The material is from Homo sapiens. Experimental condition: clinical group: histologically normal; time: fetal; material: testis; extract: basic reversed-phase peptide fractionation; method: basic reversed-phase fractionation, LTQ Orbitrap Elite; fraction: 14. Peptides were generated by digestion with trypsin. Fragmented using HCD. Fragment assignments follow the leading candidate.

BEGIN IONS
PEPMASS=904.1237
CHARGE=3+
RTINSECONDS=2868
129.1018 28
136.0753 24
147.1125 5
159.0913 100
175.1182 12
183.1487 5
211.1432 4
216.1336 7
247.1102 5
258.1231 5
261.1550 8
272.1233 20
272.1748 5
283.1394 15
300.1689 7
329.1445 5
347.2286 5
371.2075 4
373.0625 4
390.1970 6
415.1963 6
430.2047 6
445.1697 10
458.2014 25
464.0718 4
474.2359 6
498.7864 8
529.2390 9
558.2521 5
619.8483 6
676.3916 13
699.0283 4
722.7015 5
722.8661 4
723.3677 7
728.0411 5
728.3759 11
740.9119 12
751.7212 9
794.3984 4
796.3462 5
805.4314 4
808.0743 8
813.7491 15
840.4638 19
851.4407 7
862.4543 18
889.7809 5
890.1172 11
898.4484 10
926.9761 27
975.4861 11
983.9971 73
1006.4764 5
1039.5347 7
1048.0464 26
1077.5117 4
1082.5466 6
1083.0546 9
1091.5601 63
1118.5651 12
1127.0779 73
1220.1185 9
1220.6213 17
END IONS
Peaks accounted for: 175.1182 y1 +R, 840.4638 y8, 498.7864 y9^2 +R, 619.8483 y11^2 +LE, 676.3916 y12^2 +I, 740.9119 y13^2 +E, 805.4314 y14^2 +E, 862.4543 y15^2 +N, 926.9761 y16^2 +E, 983.9971 y17^2 +N, 1048.0464 y18^2 +K, 1091.5601 y19^2 +S, 1127.0779 y20^2 +A, 751.7212 y20^3, 1220.1185 y21^2 +W, 813.7491 y21^3, 851.4407 y22^3 +L, 272.1233 b2 +(carb)-DL, 458.2014 b3 +W, 529.2390 b4 +A, 1039.5347 y18-NH3^2, 1082.5466 y19-H2O^2, 1083.0546 y19-NH3^2, 1118.5651 y20-NH3^2, 430.2047 a3, 898.4484 precursor-NH3^3, 216.1336 internal SK, 258.1231 internal WA, 272.1748 internal LW-CO, 300.1689 internal LW, 371.2075 internal LWA, 159.0913 imm W, 1220.6213 y21^2 M+1
Peptide call: (carb)-DLWASKNENEEILERPAQLANAR 0.99
PTMs: carbamylation on the N-terminus
Elemental formula: C115H184N36O40
Precursor mass error: +0.8 ppm
Intensity explained: 73%
Backbone bonds with an ion: 15 of 22
Source protein: LIM domain and actin-binding protein 1 (LIMA1, Q9UHB6)
Species: Homo sapiens
Observed mass: 2709.349 Da
Order not shown by the fragments: L13-E14, P16-A22